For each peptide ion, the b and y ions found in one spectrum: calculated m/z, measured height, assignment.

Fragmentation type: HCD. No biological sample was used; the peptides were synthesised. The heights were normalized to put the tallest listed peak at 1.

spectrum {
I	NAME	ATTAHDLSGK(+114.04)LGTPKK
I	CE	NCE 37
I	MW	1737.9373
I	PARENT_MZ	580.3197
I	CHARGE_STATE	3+
> 147.1128 / 0.480 (y1+)
> 173.0921 / 0.270 (b2+)
> 275.2078 / 0.200 (y2+)
> 372.2605 / 1.000 (y3+)
> 443.2794 / 0.080 (y7++)
> 471.7902 / 0.090 (y8++)
> 473.3082 / 0.080 (y4+)
> 482.2358 / 0.140 (b5+)
> 530.3297 / 0.600 (y5+)
> 597.2627 / 0.380 (b6+)
> 643.4138 / 0.640 (y6+)
> 697.8912 / 0.200 (y12++)
> 710.3468 / 0.360 (b7+)
> 733.4097 / 0.100 (y13++)
> 783.9335 / 0.150 (y14++)
> 797.3788 / 0.170 (b8+)
> 854.4003 / 0.150 (b9+)
> 885.5516 / 0.120 (y7+)
> 942.5731 / 0.140 (y8+)
> 1029.6051 / 0.210 (y9+)
> 1096.5382 / 0.070 (b10+)
> 1142.6892 / 0.100 (y10+)
> 1257.7162 / 0.130 (y11+)
}

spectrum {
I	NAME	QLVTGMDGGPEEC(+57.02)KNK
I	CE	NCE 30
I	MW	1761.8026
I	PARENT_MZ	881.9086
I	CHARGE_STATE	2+
> 147.1128 / 0.040 (y1+)
> 242.1499 / 0.700 (b2+)
> 261.1557 / 0.240 (y2+)
> 341.2183 / 0.680 (b3+)
> 389.2507 / 0.060 (y3+)
> 442.2660 / 0.060 (b4+)
> 509.7347 / 0.070 (y9++)
> 549.2814 / 0.330 (y4+)
> 661.2792 / 0.210 (y12++)
> 678.3239 / 0.060 (y5+)
> 711.8030 / 0.540 (y13++)
> 761.3372 / 0.660 (y14++)
> 817.8793 / 0.210 (y15++)
> 904.4193 / 0.240 (y7+)
> 961.4407 / 0.210 (y8+)
> 1018.4622 / 0.850 (y9+)
> 1133.4891 / 0.600 (y10+)
> 1264.5297 / 0.240 (y11+)
> 1321.5511 / 0.580 (y12+)
> 1422.5988 / 1.000 (y13+)
> 1521.6672 / 0.340 (y14+)
}

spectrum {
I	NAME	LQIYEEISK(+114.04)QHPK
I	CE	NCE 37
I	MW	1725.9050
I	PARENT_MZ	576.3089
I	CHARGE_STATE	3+
> 147.1128 / 0.310 (y1+)
> 242.1499 / 0.770 (b2+)
> 244.1656 / 0.650 (y2+)
> 355.2340 / 0.050 (b3+)
> 381.2245 / 0.280 (y3+)
> 419.7301 / 0.110 (y6++)
> 476.2722 / 0.070 (y7++)
> 509.2831 / 0.160 (y4+)
> 605.3148 / 0.110 (y9++)
> 686.8464 / 0.130 (y10++)
> 751.4210 / 0.190 (y5+)
> 838.4530 / 1.000 (y6+)
> 951.5370 / 0.420 (y7+)
> 1080.5796 / 0.320 (y8+)
> 1209.6222 / 0.270 (y9+)
> 1372.6855 / 0.100 (y10+)
}

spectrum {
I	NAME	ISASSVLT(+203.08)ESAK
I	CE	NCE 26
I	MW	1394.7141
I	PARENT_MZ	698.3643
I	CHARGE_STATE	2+
> 147.1128 / 0.020 (y1+)
> 201.1234 / 1.000 (b2+)
> 218.1499 / 0.030 (y2+)
> 272.1605 / 0.160 (b3+)
> 305.1819 / 0.110 (y3+)
> 359.1925 / 0.250 (b4+)
> 434.2245 / 0.200 (y4+)
> 446.2245 / 0.070 (b5+)
> 545.2930 / 0.260 (b6+)
> 658.3770 / 0.100 (b7+)
> 738.3516 / 0.370 (y5+)
> 851.4357 / 0.870 (y6+)
> 950.5041 / 0.340 (y7+)
> 1037.5361 / 0.480 (y8+)
> 1124.5681 / 0.550 (y9+)
> 1195.6052 / 0.560 (y10+)
> 1282.6372 / 0.290 (y11+)
}